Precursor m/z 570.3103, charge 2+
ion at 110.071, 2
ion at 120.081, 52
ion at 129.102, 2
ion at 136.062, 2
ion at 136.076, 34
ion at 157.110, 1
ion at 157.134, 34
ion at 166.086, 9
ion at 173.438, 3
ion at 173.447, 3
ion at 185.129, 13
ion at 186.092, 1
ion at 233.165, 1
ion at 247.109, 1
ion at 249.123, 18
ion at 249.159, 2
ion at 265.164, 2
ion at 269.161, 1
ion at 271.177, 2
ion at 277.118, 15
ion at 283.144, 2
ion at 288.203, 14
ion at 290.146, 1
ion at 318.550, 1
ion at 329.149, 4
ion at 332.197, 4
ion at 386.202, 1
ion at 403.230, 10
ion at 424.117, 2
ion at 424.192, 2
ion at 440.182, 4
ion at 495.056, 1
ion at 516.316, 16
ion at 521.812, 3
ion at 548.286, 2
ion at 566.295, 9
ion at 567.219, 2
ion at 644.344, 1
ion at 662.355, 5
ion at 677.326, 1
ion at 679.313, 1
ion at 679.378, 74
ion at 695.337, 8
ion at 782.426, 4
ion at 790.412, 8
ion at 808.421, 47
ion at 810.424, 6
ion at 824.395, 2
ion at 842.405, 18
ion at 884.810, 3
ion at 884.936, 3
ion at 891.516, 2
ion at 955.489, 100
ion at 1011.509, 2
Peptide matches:
1. AIFEYIDRL (0.99)
Formula: C54H82N12O15
Calculated mass: 1138.6023 Da
Error: +3.3 ppm
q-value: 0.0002
Neutral mass: 1138.606 Da
Matched peaks: 955.489 [y7]; 679.378 [y5]; 120.081 [Imm-F]; 808.421 [y6]; 136.076 [Imm-Y]; 157.134 [a2]; 249.123 [int(FE-CO)]; 516.316 [y4]; 277.118 [int(FE)]; 288.203 [y2]; 185.129 [b2]; 403.230 [y3]; 790.412 [y6-H2O]; 662.355 [y5-NH3]; 440.182 [int(FEY)]; 332.197 [b3]; 548.286 [int(YIDR)]; 271.177 [y2-NH3]; 386.202 [y3-NH3]

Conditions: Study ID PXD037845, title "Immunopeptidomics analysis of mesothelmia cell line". Species of origin: Homo sapiens. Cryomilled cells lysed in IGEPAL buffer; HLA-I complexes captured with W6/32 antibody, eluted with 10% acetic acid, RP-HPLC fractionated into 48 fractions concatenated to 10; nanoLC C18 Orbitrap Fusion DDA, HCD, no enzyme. Prep note: protease digestion skipped. Spectra from Orbitrap Fusion.